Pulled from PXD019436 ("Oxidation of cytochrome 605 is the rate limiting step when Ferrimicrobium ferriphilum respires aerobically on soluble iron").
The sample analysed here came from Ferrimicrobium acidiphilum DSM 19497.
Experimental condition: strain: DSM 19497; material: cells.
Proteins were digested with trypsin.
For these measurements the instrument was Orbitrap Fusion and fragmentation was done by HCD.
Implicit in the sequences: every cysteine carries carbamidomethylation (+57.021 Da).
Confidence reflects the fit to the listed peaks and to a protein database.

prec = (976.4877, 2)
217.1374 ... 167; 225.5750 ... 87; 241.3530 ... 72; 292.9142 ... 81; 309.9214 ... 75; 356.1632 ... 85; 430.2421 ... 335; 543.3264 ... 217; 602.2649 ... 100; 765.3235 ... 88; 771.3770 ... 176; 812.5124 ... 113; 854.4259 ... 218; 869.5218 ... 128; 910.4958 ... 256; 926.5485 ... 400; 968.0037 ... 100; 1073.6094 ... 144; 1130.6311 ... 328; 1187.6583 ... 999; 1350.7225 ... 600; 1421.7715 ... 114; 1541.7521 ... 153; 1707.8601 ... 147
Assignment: MIGDGGAYGGFGGGLVLGPTR (prob. 99%)
Molecular formula: C86H134N24O26S | Calculated mass: 1950.9622 Da | Precursor mass error: -0.7 ppm | Intensity explained: 79% | Backbone bonds with an ion: 11 of 20 | Precursor neutral mass: 1950.961 Da | Stretches of unproven order: M1-I2, G3-G6, G14-V16, G18-R21
Fragment annotation:
217.1374 ... 167 a2+; 225.5750 ... 87 ?; 241.3530 ... 72 ?; 292.9142 ... 81 ?; 309.9214 ... 75 ?; 356.1632 ... 85 ?; 430.2421 ... 335 y4+; 543.3264 ... 217 y5+; 602.2649 ... 100 b7+; 765.3235 ... 88 b8+; 771.3770 ... 176 ?; 812.5124 ... 113 y8+; 854.4259 ... 218 y19++; 869.5218 ... 128 y9+; 910.4958 ... 256 ?; 926.5485 ... 400 y10+; 968.0037 ... 100 ?; 1073.6094 ... 144 y11+; 1130.6311 ... 328 y12+; 1187.6583 ... 999 y13+; 1350.7225 ... 600 y14+; 1421.7715 ... 114 y15+; 1541.7521 ... 153 ?; 1707.8601 ... 147 y19+